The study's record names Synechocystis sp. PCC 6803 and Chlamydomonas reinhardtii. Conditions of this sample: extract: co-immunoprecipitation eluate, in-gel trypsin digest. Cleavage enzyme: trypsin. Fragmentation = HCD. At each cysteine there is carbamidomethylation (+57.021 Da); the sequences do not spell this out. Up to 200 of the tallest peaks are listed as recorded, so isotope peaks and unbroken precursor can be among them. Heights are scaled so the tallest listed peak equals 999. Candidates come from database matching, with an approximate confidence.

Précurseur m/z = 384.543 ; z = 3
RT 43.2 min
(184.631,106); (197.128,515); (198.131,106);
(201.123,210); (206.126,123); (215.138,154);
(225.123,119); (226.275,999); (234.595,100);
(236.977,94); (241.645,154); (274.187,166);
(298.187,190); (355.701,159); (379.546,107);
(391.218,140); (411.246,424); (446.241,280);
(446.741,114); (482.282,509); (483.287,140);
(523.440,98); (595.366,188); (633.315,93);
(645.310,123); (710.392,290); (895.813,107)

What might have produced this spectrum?
ELQADLAHVR
Est. probability: 99%

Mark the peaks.
482.282 -> y4; 411.246 -> y3; 710.392 -> y6; 446.241 -> y8-H2O(2+); 298.187 -> y5(2+); 595.366 -> y5; 274.187 -> y2; 355.701 -> y6(2+); 215.138 -> a2; 241.645 -> y4(2+); 483.287 -> y4 13C; 391.218 -> y7(2+); 206.126 -> y3(2+); 225.123 -> b2-H2O; 446.741 -> y8-H2O(2+) 13C

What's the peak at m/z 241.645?
m/z: 241.645 | Ion: y4(2+) | Description: the last 4 residues (AHVR), charge 2+